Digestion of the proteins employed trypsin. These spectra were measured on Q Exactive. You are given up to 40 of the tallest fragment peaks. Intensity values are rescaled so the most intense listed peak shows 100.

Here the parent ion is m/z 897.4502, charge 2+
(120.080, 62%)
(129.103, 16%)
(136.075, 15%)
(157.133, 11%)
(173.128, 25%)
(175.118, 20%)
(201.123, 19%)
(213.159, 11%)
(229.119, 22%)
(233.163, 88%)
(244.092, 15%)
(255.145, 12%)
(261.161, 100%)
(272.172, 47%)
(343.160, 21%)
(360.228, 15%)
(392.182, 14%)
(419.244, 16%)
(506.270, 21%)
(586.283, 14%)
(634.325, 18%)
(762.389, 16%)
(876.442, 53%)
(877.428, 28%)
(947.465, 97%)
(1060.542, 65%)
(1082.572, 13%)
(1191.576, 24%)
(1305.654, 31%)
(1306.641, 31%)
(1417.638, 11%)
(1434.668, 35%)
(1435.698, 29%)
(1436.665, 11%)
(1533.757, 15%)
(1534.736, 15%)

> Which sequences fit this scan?
FLVENMLANQQSFPR - 99%

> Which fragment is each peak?
mz,ion
120.08,immonium F
175.12,y1
201.12,VE-CO internal
213.16,LV internal
229.12,VE internal
233.16,a2
244.09,EN internal
255.15,y2-NH3
261.16,b2
272.17,y2
343.16,VEN internal
360.23,b3
419.24,y3
506.27,y4
586.28,b5-NH3
634.33,y5
762.39,y6
876.44,y7
947.47,y8
1060.54,y9
1191.58,y10
1305.65,y11
1417.64,y12-NH3
1434.67,y12
1533.76,y13